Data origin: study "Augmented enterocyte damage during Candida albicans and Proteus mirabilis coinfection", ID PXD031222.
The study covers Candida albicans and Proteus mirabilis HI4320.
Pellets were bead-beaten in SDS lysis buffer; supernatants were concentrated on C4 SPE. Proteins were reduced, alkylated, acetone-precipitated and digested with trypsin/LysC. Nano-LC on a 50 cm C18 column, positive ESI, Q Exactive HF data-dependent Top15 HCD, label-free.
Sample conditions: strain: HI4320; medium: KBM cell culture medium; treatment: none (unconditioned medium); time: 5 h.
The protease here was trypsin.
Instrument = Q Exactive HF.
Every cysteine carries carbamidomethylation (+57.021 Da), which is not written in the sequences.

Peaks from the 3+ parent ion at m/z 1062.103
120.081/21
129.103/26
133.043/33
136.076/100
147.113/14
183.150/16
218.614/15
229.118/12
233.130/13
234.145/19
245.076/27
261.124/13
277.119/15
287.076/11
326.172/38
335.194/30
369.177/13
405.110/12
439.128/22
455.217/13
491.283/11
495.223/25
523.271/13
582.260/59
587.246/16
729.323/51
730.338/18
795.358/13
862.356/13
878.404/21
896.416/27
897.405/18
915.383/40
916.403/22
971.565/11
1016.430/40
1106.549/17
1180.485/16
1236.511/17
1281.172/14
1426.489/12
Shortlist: {"VPYYGTNTPIDECYDCGYTGEFSCTSK": "90%"}
PTMs: only the fixed ones
Chemical formula: C137H194N32O50S3
Calculated mass: 3183.2784 Da
Explained intensity: 75%
Neutral mass: 3183.287 Da
Ions assigned:
m/z 147.113: y1 +K
m/z 234.145: y2 +S
m/z 335.194: y3 +T
m/z 495.223: y4 +C
m/z 582.260: y5 +S
m/z 729.323: y6 +F
m/z 915.383: y8 +GE
m/z 1016.430: y9 +T
m/z 1236.511: y11 +GY
m/z 795.358: b7
m/z 896.416: b8 +T
m/z 1106.549: b10 +PI
m/z 129.103: y1-H2O
m/z 878.404: b8-H2O
m/z 229.118: internal ID
m/z 233.130: internal PY-CO
m/z 245.076: internal DE
m/z 261.124: internal PY
m/z 277.119: internal EF
m/z 326.172: internal PID
m/z 405.110: internal DEC
m/z 439.128: internal CYD
m/z 120.081: imm(F)
m/z 133.043: imm(C(cam))
m/z 136.076: imm(Y)